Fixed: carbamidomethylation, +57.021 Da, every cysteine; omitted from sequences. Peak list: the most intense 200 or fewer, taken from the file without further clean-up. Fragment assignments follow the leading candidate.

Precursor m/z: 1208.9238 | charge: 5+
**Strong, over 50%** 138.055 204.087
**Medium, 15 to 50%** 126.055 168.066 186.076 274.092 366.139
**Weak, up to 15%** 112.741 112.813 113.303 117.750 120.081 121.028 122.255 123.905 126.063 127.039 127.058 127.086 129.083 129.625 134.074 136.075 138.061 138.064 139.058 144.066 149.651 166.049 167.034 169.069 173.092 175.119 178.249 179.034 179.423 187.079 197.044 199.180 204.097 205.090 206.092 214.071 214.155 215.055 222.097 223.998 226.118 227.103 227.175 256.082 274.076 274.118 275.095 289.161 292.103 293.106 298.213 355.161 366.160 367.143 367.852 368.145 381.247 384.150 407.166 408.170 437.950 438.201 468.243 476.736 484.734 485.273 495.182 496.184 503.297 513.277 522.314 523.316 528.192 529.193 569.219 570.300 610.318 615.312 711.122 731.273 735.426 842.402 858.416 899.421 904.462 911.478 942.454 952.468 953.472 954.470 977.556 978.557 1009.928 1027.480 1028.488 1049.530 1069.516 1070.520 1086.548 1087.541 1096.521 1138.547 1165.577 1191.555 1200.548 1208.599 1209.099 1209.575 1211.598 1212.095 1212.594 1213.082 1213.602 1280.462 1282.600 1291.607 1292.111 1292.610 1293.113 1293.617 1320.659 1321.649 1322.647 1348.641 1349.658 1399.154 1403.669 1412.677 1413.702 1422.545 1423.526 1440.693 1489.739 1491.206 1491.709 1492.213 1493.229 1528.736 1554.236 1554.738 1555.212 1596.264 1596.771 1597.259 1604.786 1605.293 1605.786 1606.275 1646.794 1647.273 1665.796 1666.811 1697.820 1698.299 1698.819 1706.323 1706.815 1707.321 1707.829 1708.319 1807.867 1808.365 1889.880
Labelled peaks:
175.119	y1 +R
522.314	y4 +PHL
735.426	y6 +NV
977.556	y8 +LE
1413.702	y12
1528.736	y13 +D
1665.796	y14 +H
942.454	y16++ +AF
1211.598	y21++
1291.607	y22++ +C
1491.206	y26++
1282.600	y22-H2O++
1403.669	y24-NH3++
138.055	ox HexNAc fragment
144.066	ox HexNAc fragment
168.066	ox HexNAc-2H2O
186.076	ox HexNAc-H2O
204.087	ox HexNAc
366.139	ox HexHexNAc
528.192	ox Hex2HexNAc
1604.786	Y0++
1706.323	Y1++
1807.867	Y2++
610.318	internal-PNDLVA
139.058	ox HexNAc fragment 13C
169.069	ox HexNAc-2H2O 13C
187.079	ox HexNAc-H2O 13C
205.090	ox HexNAc 13C
206.092	ox HexNAc 13C2
367.143	ox HexHexNAc 13C
368.145	ox HexHexNAc 13C2
523.316	y4 13C
529.193	ox Hex2HexNAc 13C
978.557	y8 13C
1212.095	y21++ 13C
1212.594	y21++ 13C2
1292.111	y22++ 13C
1292.610	y22++ 13C2
1293.113	y22++ 13C3
1491.709	y26++ 13C
1492.213	y26++ 13C2
1605.293	Y0++ 13C
1605.786	Y0++ 13C2
1606.275	Y0++ 13C3
1666.811	y14 13C
1706.815	Y1++ 13C
1707.321	Y1++ 13C2
1707.829	Y1++ 13C3
1808.365	Y2++ 13C
ID: INGTQICPNDLVAFHDFSSDLENVPHLR carrying about 2832 Da of N-glycan of unsettled composition
Confidence: fairly confident

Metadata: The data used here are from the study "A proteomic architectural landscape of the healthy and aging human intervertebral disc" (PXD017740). Sample from Homo sapiens. Sample details: material: intervertebral disc; extract: 4M guanidine hydrochloride extract, tryptic peptides; fraction: high pH reversed-phase fraction 2. Protein digestion was performed with trypsin. Recorded with HCD fragmentation (instrument: Orbitrap Fusion Lumos).